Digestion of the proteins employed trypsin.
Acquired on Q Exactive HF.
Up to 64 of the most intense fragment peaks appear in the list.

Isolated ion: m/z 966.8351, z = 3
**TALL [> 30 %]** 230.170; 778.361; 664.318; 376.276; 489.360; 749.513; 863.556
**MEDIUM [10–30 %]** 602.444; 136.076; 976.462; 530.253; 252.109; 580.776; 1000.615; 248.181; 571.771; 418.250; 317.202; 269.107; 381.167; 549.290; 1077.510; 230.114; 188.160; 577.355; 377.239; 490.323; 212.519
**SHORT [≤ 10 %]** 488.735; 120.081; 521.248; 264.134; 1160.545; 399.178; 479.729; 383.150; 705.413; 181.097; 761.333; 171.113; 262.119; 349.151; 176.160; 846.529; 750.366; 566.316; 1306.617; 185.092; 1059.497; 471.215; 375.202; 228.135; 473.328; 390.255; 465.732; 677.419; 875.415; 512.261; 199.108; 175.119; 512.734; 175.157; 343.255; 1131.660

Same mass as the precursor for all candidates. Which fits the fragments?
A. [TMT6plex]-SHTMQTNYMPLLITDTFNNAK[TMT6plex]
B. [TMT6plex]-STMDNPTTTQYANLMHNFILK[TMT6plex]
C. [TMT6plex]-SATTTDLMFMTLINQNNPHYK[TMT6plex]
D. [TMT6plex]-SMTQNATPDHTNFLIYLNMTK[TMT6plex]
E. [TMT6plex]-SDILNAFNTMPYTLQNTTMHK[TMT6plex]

B, that is, [TMT6plex]-STMDNPTTTQYANLMHNFILK[TMT6plex]. Matched b and y fragment ions: 2 for A, 16 for B, 2 for C, 4 for D and 2 for E.

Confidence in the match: 99%
Ion assignments:
230.170	whole tag
778.361	b5
664.318	b4
376.276	y1
489.360	y2
749.513	y4
863.556	y5
602.444	y3
136.076	immonium Y
976.462	b7
252.109	internal HN
1000.615	y6
418.250	b2
317.202	b1
269.107	internal MH
549.290	b3
1077.510	b8
230.114	internal TQ
120.081	immonium F
1160.545	b9-18
399.178	internal HNF
383.150	internal MHN
181.097	internal PT-18
761.333	b5-17
171.113	internal PT-28
262.119	internal NF
349.151	internal YAN
846.529	y5-17
750.366	a5
1306.617	b10
1059.497	b8-18
375.202	internal NFI
228.135	internal NL
390.255	a2
875.415	b6
512.261	internal HNFI
199.108	internal PT
1131.660	y7